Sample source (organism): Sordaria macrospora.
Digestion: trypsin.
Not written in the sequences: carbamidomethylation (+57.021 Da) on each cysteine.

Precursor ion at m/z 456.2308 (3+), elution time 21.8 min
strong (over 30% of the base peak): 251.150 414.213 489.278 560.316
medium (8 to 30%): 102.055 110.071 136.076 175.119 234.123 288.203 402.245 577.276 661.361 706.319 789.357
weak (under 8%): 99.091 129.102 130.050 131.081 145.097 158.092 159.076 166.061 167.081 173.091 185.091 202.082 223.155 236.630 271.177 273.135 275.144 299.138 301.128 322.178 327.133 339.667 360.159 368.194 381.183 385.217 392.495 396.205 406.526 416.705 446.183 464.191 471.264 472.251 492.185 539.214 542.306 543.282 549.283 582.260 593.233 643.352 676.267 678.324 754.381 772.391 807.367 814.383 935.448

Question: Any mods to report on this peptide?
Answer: None.

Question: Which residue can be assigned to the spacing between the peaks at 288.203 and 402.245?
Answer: Gap 114.042: asparagine (N), residue mass 114.043.

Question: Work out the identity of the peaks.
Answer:
  175.12 y1 +R
  288.20 y2 +L
  402.25 y3 +N
  489.28 y4 +S
  560.32 y5 +A
  661.36 y6 +T
  251.15 b2 +LH
  414.21 b3 +Y
  577.28 b4 +Y
  706.32 b5 +E
  807.37 b6 +T
  158.09 y1-NH3
  271.18 y2-NH3
  385.22 y3-NH3
  471.26 y4-H2O
  472.25 y4-NH3
  236.63 y4-NH3++
  542.31 y5-H2O
  643.35 y6-H2O
  322.18 y6-H2O++
  772.39 y7-H2O
  935.45 y8-H2O
  396.21 b3-H2O
  789.36 b6-H2O
  223.16 a2
  549.28 a4
  678.32 a5
  131.08 int(AS-CO)
  145.10 int(TA-CO)
  159.08 int(AS)
  173.09 int(TA)
  202.08 int(SN)
  273.14 int(HY-CO)
  299.14 int(YY-CO)
  301.13 int(HY)
  327.13 int(YY)
  464.19 int(HYY)
  593.23 int(HYYE)
  102.06 imm(E)
  110.07 imm(H)
  136.08 imm(Y)

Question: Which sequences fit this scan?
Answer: LHYYETASNLR (confidence 99%)

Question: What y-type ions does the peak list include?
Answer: y1, y2, y3, y4, y5 and y6.